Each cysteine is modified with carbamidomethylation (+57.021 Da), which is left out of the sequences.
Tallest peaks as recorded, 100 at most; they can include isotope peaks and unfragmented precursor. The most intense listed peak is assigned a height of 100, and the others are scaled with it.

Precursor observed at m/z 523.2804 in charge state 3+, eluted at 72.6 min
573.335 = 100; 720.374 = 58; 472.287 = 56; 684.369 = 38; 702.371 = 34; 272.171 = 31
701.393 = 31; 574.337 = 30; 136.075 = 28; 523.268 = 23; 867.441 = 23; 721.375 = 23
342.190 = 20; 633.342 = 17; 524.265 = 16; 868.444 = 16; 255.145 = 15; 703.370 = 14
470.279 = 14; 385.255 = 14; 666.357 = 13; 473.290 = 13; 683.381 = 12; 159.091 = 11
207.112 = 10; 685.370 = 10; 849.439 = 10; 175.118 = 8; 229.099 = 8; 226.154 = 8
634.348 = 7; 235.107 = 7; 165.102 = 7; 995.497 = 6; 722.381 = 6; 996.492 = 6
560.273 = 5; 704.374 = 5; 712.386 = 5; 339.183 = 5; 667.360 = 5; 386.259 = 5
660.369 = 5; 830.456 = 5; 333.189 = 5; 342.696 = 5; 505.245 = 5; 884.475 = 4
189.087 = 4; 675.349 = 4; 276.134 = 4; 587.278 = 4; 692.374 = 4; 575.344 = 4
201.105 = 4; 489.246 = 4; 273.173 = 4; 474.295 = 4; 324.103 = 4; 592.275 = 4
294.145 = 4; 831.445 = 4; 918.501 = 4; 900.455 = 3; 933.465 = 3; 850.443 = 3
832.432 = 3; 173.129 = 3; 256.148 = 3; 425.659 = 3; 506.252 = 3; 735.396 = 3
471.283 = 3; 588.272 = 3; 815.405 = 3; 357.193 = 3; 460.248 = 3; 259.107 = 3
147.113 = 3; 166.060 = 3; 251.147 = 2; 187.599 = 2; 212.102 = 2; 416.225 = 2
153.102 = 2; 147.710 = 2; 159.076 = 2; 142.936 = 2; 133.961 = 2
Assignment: KPMLYSFQTSLPR (secure, 99%)
Modifications: none; Formula: C72H114N18O19S; Theoretical neutral mass: 1566.8228 Da; Precursor error: -2.2 ppm; Explained intensity: 73%; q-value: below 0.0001; Protein match: Carnitine O-palmitoyltransferase 1, liver isoform (CPT1A, P50416); Position in protein: 161-173; Precursor neutral mass: 1566.819 Da; Stretches of unproven order: K1-P2
Fragment ions: y1 175.118, y2 272.171, y3 385.255, y4 472.287, y5 573.335, y6 701.393, b2 226.154, b3 357.193, b4 470.279, b5 633.342, b6 720.374, b7 867.441, b8 995.497, y2-17 255.145, y6-18 683.381, y6-17 684.369, y7-18 830.456, y7-17^2+ 416.225, b3-18 339.183, b7-18 849.439, b8-18^2+ 489.246, a6 692.374, int(TS) 189.087, int(PM-28) 201.105, int(SF-28) 207.112, int(PM) 229.099, int(SF) 235.107, int(FQ) 276.134, int(PMLY) 505.245, int(PMLYS) 592.275, imm(Y) 136.075, y2-17 13C 256.148, y2 13C 273.173, y3 13C 386.259, b4 13C 471.283, y4 13C 473.290, y4 13C2 474.295, int(PMLY) 13C 506.252, y5 13C 574.337, y5 13C2 575.344, b5 13C 634.348, y6-17 13C 685.370, b6 13C 721.375, b6 13C2 722.381, b7-18 13C 850.443, b7 13C 868.444, b8 13C 996.492

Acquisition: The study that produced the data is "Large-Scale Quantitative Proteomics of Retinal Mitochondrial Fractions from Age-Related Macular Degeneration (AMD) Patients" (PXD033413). The sample under study is from Homo sapiens. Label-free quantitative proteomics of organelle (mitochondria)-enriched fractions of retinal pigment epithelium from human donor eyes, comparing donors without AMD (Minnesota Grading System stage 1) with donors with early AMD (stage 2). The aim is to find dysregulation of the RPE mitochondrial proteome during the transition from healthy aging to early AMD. Conditions of this sample: material: retinal pigment epithelium, organelle-enriched fraction; clinical group: early AMD (Minnesota Grading System stage 2). Digestion of the proteins employed trypsin. MS used: Orbitrap Fusion Lumos.